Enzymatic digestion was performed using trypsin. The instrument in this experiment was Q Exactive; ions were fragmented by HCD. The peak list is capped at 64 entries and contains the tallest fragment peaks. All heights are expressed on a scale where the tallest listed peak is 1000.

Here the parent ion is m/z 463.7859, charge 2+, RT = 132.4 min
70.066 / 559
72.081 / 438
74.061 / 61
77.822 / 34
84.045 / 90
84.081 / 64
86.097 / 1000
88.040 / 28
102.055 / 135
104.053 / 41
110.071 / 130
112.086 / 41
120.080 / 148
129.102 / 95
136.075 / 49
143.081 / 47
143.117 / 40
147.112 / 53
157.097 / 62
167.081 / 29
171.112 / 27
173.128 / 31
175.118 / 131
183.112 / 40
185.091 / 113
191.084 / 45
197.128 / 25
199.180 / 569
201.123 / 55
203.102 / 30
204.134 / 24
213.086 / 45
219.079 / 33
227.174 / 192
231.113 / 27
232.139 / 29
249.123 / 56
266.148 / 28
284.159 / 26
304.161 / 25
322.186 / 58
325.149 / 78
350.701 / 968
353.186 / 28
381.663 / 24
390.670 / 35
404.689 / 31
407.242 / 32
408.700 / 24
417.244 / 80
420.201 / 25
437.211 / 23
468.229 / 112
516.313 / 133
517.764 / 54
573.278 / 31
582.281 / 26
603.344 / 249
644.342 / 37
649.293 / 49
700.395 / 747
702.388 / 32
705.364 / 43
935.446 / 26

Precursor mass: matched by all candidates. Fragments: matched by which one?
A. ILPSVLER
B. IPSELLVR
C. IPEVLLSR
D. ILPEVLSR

Best fit: A
b and y ion matches: 9 for A, 2 for B, 2 for C and 6 for D.

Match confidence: 99%
Assignments: 86.10 imm. L/I, 350.70 y6(2+), 700.40 y6, 199.18 a2, 70.07 imm. P, 72.08 imm. V, 603.34 y5, 227.17 b2, 102.06 imm. E, 516.31 y4, 175.12 y1, 185.09 internal-PS, 84.05 imm. E-H2O, 417.24 y3, 157.10 internal-PS-CO, 112.09 imm. R-NH3, 407.24 y7(2+), 167.08 internal-PS-H2O, 266.15 internal-PSV-H2O, 284.16 internal-PSV, 304.16 y2